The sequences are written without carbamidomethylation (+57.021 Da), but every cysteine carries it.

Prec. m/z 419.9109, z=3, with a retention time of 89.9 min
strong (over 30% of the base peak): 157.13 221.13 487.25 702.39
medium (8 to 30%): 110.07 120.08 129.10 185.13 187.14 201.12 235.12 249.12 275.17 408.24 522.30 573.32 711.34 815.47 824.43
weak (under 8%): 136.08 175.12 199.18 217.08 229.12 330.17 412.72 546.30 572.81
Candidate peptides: {"LTDLIGVDKQR": "99%"}
Calculated monoisotopic mass: 1256.7089 Da | Mass error: +1.6 ppm | Explained intensity: 22%
Peak identities: 702.39 is y(6), 408.24 is y(7)++, 187.14 is a(2), 522.30 is y(9)++, 815.47 is y(7), 330.17 is b(3), 175.12 is y(1), 572.81 is y(10)++, 546.30 is y(4)

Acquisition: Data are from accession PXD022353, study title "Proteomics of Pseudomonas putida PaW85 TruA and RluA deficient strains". The sample under study is from Pseudomonas putida KT2440. Experimental condition: strain: PaW85 (KT2440 isogenic); material: whole cells; genotype: rluA deletion; medium: M9 glucose + casamino acids; time: mid-log phase. Cleavage enzyme: trypsin. Measurements were performed with LTQ Orbitrap XL as the instrument.